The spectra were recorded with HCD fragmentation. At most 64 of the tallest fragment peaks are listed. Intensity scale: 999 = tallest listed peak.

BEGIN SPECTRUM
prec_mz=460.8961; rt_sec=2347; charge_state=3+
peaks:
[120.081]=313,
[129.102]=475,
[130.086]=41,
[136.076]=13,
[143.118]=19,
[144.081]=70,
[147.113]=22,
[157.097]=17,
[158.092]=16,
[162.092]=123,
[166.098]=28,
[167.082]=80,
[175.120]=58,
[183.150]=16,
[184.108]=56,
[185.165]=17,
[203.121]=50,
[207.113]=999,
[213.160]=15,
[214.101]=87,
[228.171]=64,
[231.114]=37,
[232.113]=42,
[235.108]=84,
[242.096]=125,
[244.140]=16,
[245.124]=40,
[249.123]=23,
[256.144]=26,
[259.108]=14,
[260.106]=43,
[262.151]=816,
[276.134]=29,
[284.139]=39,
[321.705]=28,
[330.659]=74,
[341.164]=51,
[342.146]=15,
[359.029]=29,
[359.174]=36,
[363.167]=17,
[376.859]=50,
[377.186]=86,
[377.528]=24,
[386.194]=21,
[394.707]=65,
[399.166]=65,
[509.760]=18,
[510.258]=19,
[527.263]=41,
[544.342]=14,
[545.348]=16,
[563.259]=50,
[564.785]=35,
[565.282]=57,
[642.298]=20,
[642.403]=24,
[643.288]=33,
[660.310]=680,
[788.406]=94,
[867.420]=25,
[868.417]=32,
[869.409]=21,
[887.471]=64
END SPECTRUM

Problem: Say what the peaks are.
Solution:
| m/z | ion |
|---|---|
| 175.120 | y1 +R |
| 262.151 | y2 +S |
| 563.259 | y4 +WD |
| 660.310 | y5 +P |
| 330.659 | y5 2+ |
| 788.406 | y6 +K |
| 394.707 | y6 2+ |
| 887.471 | y7 +V |
| 509.760 | y8 2+ +M |
| 235.108 | b2 +SF |
| 363.167 | b3 +Q |
| 158.092 | y1-NH3 |
| 244.140 | y2-H2O |
| 245.124 | y2-NH3 |
| 642.298 | y5-H2O |
| 643.288 | y5-NH3 |
| 386.194 | y6-NH3 2+ |
| 564.785 | y9-H2O 2+ |
| 565.282 | y9-NH3 2+ |
| 207.113 | a2 |
| 203.121 | internal MV-CO |
| 228.171 | internal VK |
| 231.114 | internal MV |
| 232.113 | internal QM-CO |
| 256.144 | internal PW-CO |
| 260.106 | internal QM |
| 276.134 | internal FQ |
| 284.139 | internal PW |
| 359.174 | internal QMV |
| 399.166 | internal PWD |
| 527.263 | internal KPWD |
| 120.081 | F immonium |
| 510.258 | y8 2+ iso1 |

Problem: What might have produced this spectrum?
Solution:
* SFQMVKPWDSR 99%

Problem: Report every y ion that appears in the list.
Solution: y1, y2, y4, y5, y6, y7 and y8.

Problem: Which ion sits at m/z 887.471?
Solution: That's y7 at m/z 887.471, in other words the last 7 residues (VKPWDSR), charge 1+.